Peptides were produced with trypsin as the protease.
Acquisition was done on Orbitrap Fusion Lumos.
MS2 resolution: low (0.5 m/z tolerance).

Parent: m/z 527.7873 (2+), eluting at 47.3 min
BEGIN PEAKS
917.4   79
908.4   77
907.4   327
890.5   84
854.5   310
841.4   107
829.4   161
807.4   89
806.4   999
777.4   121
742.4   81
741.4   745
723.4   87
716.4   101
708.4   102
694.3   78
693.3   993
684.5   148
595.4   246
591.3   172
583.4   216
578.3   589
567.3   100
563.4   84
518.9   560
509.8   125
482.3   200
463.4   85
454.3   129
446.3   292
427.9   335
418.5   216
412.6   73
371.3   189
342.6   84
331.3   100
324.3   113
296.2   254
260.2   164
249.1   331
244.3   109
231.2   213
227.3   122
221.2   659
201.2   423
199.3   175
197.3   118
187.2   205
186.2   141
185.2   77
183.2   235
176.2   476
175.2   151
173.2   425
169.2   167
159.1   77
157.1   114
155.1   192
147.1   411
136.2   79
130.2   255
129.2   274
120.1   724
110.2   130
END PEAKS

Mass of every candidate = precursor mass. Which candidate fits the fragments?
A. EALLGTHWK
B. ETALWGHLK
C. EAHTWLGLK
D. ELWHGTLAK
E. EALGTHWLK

The answer is E. Matches among the b and y ions: 9 for A, 8 for B, 8 for C, 5 for D and 14 for E.

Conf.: 0.99
Fragment matches: 110.2 (imm. H) | 129.2 (y1-H2O) | 147.1 (y1) | 159.1 (imm. W) | 173.2 (a2) | 183.2 (b2-H2O) | 201.2 (b2) | 260.2 (y2) | 296.2 (b3-H2O) | 371.3 (b4 or y6(2+)) | 427.9 (y7(2+)) | 446.3 (y3) | 454.3 (b5-H2O) | 463.4 (y8(2+)) | 518.9 (prec-H2O(2+)) | 583.4 (y4) | 591.3 (b6-H2O) | 684.5 (y5) | 723.4 (y6-H2O) | 741.4 (y6) | 742.4 (y6 isotope) | 777.4 (b7-H2O) | 854.5 (y7) | 890.5 (b8-H2O)